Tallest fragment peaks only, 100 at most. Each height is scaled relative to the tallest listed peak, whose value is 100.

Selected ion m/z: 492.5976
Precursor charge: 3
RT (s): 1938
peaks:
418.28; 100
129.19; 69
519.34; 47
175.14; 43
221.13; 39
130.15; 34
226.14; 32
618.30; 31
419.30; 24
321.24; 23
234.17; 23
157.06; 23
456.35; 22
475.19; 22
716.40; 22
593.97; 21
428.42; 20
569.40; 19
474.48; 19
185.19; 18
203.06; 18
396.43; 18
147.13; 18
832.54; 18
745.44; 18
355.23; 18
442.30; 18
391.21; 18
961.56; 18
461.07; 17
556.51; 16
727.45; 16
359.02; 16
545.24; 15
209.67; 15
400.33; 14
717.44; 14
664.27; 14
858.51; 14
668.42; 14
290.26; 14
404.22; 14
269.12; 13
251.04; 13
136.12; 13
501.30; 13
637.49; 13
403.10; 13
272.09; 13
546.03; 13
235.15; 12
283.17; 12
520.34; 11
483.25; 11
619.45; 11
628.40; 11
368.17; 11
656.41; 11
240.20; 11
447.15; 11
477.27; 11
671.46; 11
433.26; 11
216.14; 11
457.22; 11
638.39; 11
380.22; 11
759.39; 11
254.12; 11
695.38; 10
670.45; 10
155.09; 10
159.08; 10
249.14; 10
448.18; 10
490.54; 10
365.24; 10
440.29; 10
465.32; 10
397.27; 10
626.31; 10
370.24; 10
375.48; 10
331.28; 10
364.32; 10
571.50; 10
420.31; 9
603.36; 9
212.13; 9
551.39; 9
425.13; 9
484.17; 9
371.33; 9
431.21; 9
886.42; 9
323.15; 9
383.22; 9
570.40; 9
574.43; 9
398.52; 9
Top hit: MASPKETLVTPSSK (99%)
Modifications: none | Chemical formula: C63H110N16O22S | Intensity explained: 35% | Species: Mus musculus | Residues whose order the peaks leave open: M1-A2, P4-K5
Identified fragments: y1-H2O 129.19, y1 147.13, a2 175.14, b2 203.06, y2-H2O 216.14, y2 234.17, b3 290.26, y3 321.24, y4 418.28, y4 iso1 419.30, y5-H2O 501.30, y5 519.34, y5 iso1 520.34, y11²⁺ 593.97, y6 618.30, y6 iso1 619.45, b6-H2O 626.31, y12²⁺ 637.49, b7 745.44, y8 832.54, b8 858.51, y9 961.56

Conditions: The biological source of the sample is Mus musculus. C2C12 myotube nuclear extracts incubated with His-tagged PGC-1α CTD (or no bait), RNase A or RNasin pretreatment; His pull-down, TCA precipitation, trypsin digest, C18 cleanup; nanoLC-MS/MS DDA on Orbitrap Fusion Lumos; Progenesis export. Enzymatic digestion was performed using trypsin. Fragment m/z values are accurate only to about 0.5.